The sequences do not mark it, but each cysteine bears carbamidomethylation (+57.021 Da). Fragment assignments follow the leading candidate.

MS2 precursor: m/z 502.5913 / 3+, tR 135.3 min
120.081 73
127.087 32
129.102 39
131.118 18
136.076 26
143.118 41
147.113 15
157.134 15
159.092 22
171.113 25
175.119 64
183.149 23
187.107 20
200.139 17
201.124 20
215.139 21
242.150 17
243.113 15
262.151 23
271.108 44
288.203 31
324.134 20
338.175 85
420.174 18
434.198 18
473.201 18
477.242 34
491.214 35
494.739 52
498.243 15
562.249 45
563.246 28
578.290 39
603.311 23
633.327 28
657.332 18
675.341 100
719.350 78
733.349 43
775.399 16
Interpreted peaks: {"675.341": "b6", "338.175": "y7(2+)", "175.119": "y1", "562.249": "b5", "578.290": "y6", "491.214": "b4", "477.242": "y5", "136.076": "immonium Y", "262.151": "y2", "473.201": "b4-H2O", "420.174": "b3", "242.150": "internal ALG"}
Proposed sequence: (+26)-ETYAALGVPTGSASR
Posterior probability: 0.85
Alternative assignments: something else (prob. 0.15)
Theoretical neutral mass: 1504.7522 Da | Precursor error: -0.1 ppm | Intensity explained: 38% | Backbone bonds with an ion: 9 of 14 | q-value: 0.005 | Stretches of unproven order: E1-Y3, G7-V8, G11-A13

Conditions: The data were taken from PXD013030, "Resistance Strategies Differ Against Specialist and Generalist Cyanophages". Sample conditions: organism: Synechococcus; treatment: cyanophage infection. Proteolytic enzyme: trypsin. Measured on Q Exactive (HCD).